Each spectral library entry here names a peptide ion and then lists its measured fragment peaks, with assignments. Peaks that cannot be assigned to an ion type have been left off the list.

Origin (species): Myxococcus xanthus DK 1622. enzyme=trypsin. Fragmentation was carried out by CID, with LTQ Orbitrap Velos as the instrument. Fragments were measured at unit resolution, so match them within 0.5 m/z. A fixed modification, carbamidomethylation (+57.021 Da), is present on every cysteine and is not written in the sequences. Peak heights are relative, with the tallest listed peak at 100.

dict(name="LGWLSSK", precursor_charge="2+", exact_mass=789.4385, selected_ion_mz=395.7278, peak_list=[(147.17,6,"y1+"),(158.99,16,"immonium W"),(171.19,30,"b2+"),(234.14,7,"y2+"),(321.19,35,"y3+"),(357.18,25,"b3+"),(358.22,6,"b3+ isotope"),(434.28,36,"y4+"),(435.36,7,"y4+ isotope"),(470.22,10,"b4+"),(620.34,100,"y5+"),(621.34,24,"y5+ isotope"),(677.39,90,"y6+"),(678.37,26,"y6+ isotope")])
Estimated confidence: firm